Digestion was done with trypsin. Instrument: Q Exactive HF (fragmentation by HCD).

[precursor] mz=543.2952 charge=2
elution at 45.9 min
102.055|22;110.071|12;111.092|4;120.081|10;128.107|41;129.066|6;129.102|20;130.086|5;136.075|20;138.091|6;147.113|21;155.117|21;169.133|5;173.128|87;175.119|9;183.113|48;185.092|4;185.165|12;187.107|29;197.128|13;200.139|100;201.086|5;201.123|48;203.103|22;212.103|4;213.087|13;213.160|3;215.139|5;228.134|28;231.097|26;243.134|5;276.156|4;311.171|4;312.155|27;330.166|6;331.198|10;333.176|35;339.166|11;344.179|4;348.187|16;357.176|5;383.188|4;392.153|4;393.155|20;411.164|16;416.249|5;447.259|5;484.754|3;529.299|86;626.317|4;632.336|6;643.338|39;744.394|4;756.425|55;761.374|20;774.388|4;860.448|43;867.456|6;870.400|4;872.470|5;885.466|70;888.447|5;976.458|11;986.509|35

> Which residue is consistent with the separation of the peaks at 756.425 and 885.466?
The gap is 129.041, which matches glutamate (E), residue mass 129.043.

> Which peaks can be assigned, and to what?
147.113 y1 +K; 276.156 y2 +E; 333.176 y3 +G; 529.299 y5 +PV; 643.338 y6 +N; 756.425 y7 +L; 885.466 y8 +E; 986.509 y9 +T; 201.123 b2 +VT; 330.166 b3 +E; 129.102 y1-H2O; 130.086 y1-NH3; 626.317 y6-NH3; 867.456 y8-H2O; 484.754 y9-H2O(2+); 183.113 b2-H2O; 312.155 b3-H2O; 173.128 a2; 169.133 int(PV-CO); 197.128 int(PV); 200.139 int(LN-CO); 203.103 int(TE-CO); 212.103 int(NP); 213.087 int(TE-H2O); 215.139 int(EL-CO); 228.134 int(LN); 231.097 int(TE); 243.134 int(EL); 311.171 int(NPV); 339.166 int(ELN-H2O); 344.179 int(TEL); 357.176 int(ELN); 102.055 imm E

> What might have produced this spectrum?
VTELNPVGEK [near certain, 99%]

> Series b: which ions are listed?
b2 and b3.

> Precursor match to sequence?
The m/z calculates to 543.2955, so the error is -0.5 ppm.